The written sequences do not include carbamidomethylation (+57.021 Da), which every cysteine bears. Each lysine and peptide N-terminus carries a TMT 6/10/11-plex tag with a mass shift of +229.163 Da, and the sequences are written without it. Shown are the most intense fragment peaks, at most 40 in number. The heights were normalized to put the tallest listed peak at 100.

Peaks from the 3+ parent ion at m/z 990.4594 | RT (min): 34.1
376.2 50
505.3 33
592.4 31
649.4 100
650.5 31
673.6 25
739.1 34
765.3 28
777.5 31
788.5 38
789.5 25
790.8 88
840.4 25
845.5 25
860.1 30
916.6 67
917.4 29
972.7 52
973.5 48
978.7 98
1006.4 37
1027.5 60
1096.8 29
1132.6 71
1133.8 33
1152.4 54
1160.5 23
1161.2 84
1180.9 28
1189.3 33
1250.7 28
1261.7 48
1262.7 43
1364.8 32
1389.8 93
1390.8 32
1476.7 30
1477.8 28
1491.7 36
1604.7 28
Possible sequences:
1. ALTSADGASEEQSQNDEDNQGSEK selected as M+1, strong, 85%
Modified residues: only the fixed ones | Theoretical neutral mass: 2967.3583 Da | Matched intensity: 67% | Backbone bonds with an ion: 16 of 23 | Organism: Homo sapiens | Order not shown by the fragments: A1-A5, S9-E10, D16-E17, D18-N19
What each peak is: y1 376.2, y2 505.3, y3 592.4, y4 649.4, y4 isotope 650.5, b5 673.6, b13++ 739.1, y5 777.5, b6 788.5, b6 isotope 789.5, y12++ 790.8, b7 845.5, b15++ 860.1, b8 916.6, y7 1006.4, b19++ 1096.8, b10 1132.6, b20++ 1160.5, b21++ 1189.3, y9 1250.7, b11 1261.7, b11 isotope 1262.7, y10 1364.8, b12 1389.8, b12 isotope 1390.8, b13 1476.7, b13 isotope 1477.8, b14 1604.7

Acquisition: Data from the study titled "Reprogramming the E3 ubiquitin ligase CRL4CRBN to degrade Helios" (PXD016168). Derived from Homo sapiens. Conditions of this sample: run type: fraction series; strain: Jurkat; material: cells; health: T-cell acute lymphoblastic leukemia cell line; time: 4 hours; tmt channels: vehicle (DMSO) x3, ALV1 1 µM, ALV2 1 µM; fraction: 13. Proteolysis was carried out with trypsin. The instrument was Orbitrap Fusion Lumos, and the fragmentation method was CID. The fragment scans are low resolution (about ±0.5 m/z).